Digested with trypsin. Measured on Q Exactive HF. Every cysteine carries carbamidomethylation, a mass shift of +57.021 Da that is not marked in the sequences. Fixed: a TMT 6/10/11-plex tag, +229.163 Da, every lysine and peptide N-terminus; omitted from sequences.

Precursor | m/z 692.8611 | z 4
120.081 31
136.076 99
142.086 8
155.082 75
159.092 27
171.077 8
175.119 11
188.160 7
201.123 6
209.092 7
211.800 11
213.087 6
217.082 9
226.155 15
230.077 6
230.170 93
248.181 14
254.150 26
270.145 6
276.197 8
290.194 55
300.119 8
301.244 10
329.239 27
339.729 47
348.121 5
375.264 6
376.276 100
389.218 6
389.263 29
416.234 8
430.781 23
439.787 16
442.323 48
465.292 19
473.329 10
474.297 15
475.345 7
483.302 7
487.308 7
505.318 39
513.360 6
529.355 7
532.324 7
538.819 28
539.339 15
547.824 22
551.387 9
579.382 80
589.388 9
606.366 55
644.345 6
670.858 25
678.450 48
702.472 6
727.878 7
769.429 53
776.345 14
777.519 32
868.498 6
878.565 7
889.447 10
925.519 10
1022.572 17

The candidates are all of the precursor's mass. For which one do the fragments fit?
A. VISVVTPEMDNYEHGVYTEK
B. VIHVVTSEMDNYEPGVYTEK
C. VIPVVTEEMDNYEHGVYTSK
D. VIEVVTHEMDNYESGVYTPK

B, which is VIHVVTSEMDNYEPGVYTEK. The counts of b and y ions that match are 9 for A, 21 for B, 3 for C and 4 for D.

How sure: almost certain, 99%
Peak labels:
136.076 → imm. Y
155.082 → int PG
201.123 → int VT
217.082 → int SE
230.077 → int DN
230.170 → tag ion
254.150 → int PGV
290.194 → b3^2
301.244 → a1
329.239 → b1
339.729 → b4^2
348.121 → int SEM
376.276 → y1
389.263 → b5^2
430.781 → b6-H2O^2
439.787 → b6^2
442.323 → b2
474.297 → b7-H2O^2
483.302 → b7^2
487.308 → y2-H2O
505.318 → y2
538.819 → b8-H2O^2
547.824 → b8^2
551.387 → a3
579.382 → b3
606.366 → y3
670.858 → b10^2
678.450 → b4
727.878 → b11^2
769.429 → y4
777.519 → b5
868.498 → y5
878.565 → b6
925.519 → y6
1022.572 → y7